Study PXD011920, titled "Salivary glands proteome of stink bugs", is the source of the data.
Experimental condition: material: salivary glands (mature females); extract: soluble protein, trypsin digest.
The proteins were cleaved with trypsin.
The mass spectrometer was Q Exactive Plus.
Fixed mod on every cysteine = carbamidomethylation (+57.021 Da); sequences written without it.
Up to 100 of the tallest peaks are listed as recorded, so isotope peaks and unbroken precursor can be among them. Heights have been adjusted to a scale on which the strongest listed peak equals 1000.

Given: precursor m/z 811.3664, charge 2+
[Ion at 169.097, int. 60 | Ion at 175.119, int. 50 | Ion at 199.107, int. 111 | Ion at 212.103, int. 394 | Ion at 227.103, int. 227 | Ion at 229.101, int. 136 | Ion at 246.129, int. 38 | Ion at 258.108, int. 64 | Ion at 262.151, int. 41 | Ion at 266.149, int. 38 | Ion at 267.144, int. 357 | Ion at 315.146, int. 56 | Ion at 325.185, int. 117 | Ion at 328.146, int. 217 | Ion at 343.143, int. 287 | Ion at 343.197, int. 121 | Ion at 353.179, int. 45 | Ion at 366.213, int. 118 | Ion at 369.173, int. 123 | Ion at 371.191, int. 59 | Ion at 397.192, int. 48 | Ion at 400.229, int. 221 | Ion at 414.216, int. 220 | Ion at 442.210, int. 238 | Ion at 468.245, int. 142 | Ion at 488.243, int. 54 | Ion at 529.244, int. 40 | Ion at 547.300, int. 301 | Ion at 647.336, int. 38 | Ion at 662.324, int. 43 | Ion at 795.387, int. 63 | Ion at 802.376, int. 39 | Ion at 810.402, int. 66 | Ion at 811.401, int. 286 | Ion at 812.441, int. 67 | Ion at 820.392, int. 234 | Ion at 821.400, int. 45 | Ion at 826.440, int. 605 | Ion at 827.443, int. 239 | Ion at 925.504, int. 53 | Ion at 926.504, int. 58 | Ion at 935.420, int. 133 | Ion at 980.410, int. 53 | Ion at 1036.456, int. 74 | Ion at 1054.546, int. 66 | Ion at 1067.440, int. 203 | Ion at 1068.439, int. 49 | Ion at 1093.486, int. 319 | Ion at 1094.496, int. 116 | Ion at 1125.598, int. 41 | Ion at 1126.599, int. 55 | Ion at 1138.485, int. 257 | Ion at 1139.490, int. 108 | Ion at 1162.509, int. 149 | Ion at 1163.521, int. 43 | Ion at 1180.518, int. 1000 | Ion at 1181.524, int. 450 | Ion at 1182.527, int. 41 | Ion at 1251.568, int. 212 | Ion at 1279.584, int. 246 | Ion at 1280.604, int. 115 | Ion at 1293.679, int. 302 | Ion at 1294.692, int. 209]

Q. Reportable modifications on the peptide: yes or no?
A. The answer is no.

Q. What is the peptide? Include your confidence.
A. GGPMVSGTDGTDFPQR (very strong)

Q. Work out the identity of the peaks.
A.
175.119 y1
212.103 b3
229.101 internal PM
315.146 a4
343.143 b4
400.229 y3
414.216 a5
442.210 b5
529.244 b6
547.300 y4
662.324 y5
802.376 y7-H2O
820.392 y7
821.400 y7 iso1
935.420 y8
1036.456 y9
1093.486 y10
1094.496 y10 iso1
1162.509 y11-H2O
1163.521 y11-H2O iso1
1180.518 y11
1181.524 y11 iso1
1182.527 y11 iso2
1279.584 y12

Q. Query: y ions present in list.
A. y1, y3, y4, y5, y7, y8, y9, y10, y11 and y12.

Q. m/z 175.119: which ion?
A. m/z 175.119 represents y1, namely the last residue (R), charge 1+.

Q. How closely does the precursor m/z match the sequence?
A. Taking 811.3674 as the calculated m/z, the error equals -1.2 ppm.

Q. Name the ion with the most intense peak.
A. m/z 1180.518 is identified as y11, representing the last 11 residues (SGTDGTDFPQR), charge 1+.